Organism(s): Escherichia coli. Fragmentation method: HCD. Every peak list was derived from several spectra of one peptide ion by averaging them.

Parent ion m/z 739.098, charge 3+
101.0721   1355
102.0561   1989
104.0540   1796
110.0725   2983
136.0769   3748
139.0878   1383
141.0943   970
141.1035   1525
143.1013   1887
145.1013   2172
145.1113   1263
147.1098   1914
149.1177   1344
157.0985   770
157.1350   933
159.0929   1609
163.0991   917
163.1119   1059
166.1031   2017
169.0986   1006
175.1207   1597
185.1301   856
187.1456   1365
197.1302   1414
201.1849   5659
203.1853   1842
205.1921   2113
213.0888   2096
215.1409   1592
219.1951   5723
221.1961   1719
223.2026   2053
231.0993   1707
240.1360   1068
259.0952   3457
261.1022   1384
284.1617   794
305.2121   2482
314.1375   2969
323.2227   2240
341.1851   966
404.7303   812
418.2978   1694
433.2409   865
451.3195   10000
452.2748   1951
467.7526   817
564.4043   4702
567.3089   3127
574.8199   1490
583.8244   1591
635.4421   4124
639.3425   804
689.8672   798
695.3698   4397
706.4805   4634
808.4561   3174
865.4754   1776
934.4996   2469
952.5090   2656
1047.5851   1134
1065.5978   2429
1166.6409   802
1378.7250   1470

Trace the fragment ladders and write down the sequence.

Neutral mass 2214.272 Da (precursor m/z 739.098, 3+).

Take water plus a proton (19.018) as the start and read the y series from the C-terminus:
y1 451.3195: +432.3017 = K(+304.21)
y2 564.4043: +113.0848 = L/I
y3 635.4421: +71.0378 = A
y4 706.4805: +71.0384 = A
Remainder from the last y ion to MH+: 1508.80 = a gap, not read here

b ions in order from the N-terminus, measured from a proton (1.007):
b2 567.3089: +566.3016 = tentatively D + F, or M + M, after taking off the terminal +304.21, order unknown
b3 695.3698: +128.0609 = Q
b4 808.4561: +113.0863 = L/I
b5 865.4754: +57.0193 = G
b6 952.5090: +87.0336 = S
b7 1065.5978: +113.0888 = L/I
b8 1166.6409: +101.0431 = T

b 1166.6409 plus y 706.4805 differs from the neutral mass plus two protons by 343.17 = a gap, not read here

Sequence with mass gaps: <gap 566.3016>QLGSLT<gap 343.17>AALK[iTRAQ8plex]. Each L may be isoleucine.

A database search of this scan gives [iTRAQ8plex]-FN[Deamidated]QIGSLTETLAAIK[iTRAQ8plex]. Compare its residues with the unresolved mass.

566.3016 = [iTRAQ8plex]-FN[Deamidated] (calculated 566.301)
343.17 = ETL (calculated 343.174)
The whole peptide comes to 2214.272 Da, against 2214.272 measured.

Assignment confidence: confident, 99%
Marked peaks: imm(Q) at 101.0721, imm(E) at 102.0561, cleaved tag at 305.2121, y1 at 451.3195, y2 at 564.4043, b2 at 567.3089, y3 at 635.4421, b3 at 695.3698, y4 at 706.4805, b4 at 808.4561, b5 at 865.4754, b6-18 at 934.4996, b6 at 952.5090, b7-18 at 1047.5851, b7 at 1065.5978, b8 at 1166.6409, b10-18 at 1378.7250